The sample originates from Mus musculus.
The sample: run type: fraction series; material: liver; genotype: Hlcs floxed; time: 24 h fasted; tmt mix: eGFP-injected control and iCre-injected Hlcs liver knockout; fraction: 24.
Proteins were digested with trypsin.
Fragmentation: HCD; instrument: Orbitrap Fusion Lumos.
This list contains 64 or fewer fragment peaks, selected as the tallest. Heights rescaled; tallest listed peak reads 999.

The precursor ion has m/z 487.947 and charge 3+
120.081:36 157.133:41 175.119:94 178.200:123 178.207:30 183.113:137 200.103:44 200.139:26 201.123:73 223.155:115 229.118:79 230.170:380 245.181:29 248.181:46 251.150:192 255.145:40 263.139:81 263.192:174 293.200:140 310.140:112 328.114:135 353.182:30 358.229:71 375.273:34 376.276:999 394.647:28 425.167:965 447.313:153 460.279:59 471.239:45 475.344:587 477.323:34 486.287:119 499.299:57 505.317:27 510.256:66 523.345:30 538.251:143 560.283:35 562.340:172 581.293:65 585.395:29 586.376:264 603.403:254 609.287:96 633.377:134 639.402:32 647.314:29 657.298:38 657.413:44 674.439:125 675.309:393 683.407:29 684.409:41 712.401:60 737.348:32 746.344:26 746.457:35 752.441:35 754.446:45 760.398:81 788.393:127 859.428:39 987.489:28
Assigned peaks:
| m/z | ion |
|---|---|
| 376.28 | y1 |
| 475.34 | y2 |
| 603.40 | y3 |
| 674.44 | y4 |
| 251.15 | b2 |
| 560.28 | b5 |
| 675.31 | b6 |
| 788.39 | b7 |
| 859.43 | b8 |
| 987.49 | b9 |
| 585.40 | y3-H2O |
| 586.38 | y3-NH3 |
| 657.41 | y4-NH3 |
| 657.30 | b6-H2O |
| 223.16 | a2 |
| 647.31 | a6 |
| 760.40 | a7 |
| 200.10 | AQ internal |
| 201.12 | DL-CO internal |
| 229.12 | DL internal |
| 310.14 | PPD internal |
| 328.11 | PDD internal |
| 425.17 | PPDD internal |
| 538.25 | PPDDL internal |
| 609.29 | PPDDLA internal |
| 230.17 | tag ion |
Proposed sequence: HLPPDDLAQVK(+229.16) - 99%
Modified residues: a TMT 6/10/11-plex tag on K11
Formula: C63[13C]4H109N16[15N]O19
Monoisotopic mass: 1460.8190 Da
Share of listed intensity explained: 69%
Bonds covered: 7 of 10
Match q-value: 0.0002
Protein match: Beta-ureidopropionase (Upb1, Q8VC97)
Location: 16-26
Taxon: Mus musculus
Neutral mass: 1460.819 Da
Stretches of unproven order: H1-L2, P3-D5